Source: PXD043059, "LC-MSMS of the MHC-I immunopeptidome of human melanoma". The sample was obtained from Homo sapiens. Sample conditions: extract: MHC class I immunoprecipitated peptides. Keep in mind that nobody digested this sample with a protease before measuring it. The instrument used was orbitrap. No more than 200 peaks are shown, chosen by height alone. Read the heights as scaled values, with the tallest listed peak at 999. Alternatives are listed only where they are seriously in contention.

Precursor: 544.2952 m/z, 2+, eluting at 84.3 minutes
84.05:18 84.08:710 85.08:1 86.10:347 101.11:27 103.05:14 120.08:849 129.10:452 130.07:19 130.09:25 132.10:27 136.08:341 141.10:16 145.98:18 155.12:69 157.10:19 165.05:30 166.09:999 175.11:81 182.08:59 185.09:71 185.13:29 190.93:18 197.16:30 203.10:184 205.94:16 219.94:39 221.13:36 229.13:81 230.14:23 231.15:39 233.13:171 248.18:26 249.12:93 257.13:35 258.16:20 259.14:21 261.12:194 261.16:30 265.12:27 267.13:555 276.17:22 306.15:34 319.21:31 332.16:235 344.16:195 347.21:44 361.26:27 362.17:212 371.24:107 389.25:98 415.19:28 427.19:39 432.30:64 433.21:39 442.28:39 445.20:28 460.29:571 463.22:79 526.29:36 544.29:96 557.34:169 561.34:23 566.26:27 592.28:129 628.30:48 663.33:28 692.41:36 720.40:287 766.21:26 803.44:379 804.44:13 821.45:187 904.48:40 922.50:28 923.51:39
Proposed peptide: KFLAPYTTF
Assignment confidence: 0.99
Chemical formula: C55H78N10O13; Share of listed intensity explained: 83%; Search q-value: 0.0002; Protein match: Proteasomal ATPase-associated factor 1 (PAAF1, Q9BRP4); Measured neutral mass: 1086.576 Da
Matched peaks: imm(K-NH3) 84.08, imm(K-NH3) M+1 85.08, imm(L/I) 86.10, a1 101.11, imm(F) 120.08, imm(Y) 136.08, y1 166.09, TT-CO internal 175.11, TT-H2O internal 185.09, LA internal 185.13, TT internal 203.10, PY-CO internal 233.13, a2 248.18, y2-H2O 249.12, b2-H2O 258.16, b2-NH3 259.14, PY internal 261.12, FL internal 261.16, YT internal 265.12, y2 267.13, b2 276.17, APY internal 332.16, PYT-H2O internal 344.16, a3 361.26, PYT internal 362.17, b3-H2O 371.24, b3 389.25, a4 432.30, APYT internal 433.21, b4-H2O 442.28, b4 460.29, PYTT internal 463.22, precursor(2+) 544.29, b5 557.34, y5 628.30, a6 692.41, b6 720.40, b7-H2O 803.44, b7-H2O M+1 804.44, b7 821.45, b8-H2O 904.48, b8 922.50